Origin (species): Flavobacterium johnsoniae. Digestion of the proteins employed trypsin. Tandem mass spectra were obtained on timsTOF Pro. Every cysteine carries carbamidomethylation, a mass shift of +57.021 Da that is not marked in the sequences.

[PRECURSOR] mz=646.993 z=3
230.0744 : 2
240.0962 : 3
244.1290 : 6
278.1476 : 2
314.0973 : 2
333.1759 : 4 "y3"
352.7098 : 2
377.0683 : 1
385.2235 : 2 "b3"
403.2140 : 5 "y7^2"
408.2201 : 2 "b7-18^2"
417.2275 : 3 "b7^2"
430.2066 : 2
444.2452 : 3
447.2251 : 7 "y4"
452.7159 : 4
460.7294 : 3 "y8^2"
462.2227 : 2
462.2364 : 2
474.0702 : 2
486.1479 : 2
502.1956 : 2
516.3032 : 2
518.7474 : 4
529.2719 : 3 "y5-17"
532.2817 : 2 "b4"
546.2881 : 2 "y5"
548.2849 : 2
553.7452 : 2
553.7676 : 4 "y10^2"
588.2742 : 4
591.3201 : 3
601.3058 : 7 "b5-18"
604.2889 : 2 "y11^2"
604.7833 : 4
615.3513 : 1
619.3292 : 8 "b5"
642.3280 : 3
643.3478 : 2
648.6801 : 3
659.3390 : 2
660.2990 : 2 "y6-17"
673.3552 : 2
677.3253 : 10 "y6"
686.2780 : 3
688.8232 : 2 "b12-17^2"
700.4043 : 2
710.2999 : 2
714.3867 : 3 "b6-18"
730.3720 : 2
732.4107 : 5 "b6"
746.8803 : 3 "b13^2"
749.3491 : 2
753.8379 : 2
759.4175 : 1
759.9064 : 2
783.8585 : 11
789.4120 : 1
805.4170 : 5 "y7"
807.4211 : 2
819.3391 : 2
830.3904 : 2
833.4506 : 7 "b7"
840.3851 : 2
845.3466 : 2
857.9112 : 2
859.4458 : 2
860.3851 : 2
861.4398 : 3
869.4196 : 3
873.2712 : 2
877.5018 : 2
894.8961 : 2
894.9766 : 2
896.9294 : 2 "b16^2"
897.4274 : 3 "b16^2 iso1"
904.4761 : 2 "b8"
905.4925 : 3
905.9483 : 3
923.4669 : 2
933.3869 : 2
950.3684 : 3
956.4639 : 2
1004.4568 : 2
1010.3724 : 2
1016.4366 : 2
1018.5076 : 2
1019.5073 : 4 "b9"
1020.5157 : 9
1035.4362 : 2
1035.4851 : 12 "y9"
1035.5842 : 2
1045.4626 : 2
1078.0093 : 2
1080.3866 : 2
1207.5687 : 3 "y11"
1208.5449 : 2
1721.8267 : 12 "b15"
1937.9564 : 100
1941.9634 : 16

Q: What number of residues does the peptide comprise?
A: 17 amino acid residues.

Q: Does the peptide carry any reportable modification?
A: Yes. Mods: deamidation on N9.

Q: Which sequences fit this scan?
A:
* RVEFSITAN[+0.9840]DKMVNDAK, probability 99%

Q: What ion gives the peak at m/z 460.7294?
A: m/z: 460.7294 | Ion: y8^2 | Description: the last 8 residues (DKMVNDAK), charge 2+

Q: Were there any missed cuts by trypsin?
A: Cleavage was missed after R1 and K11, for a total of 2.

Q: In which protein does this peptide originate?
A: Outer membrane protein OmpA (SAMN05444388_103241, A0A1M5KWV7), residues 210 to 226 (other genes whose proteins hold it: 1).

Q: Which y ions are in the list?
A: y3, y4, y5, y6, y7, y8, y9, y10 and y11.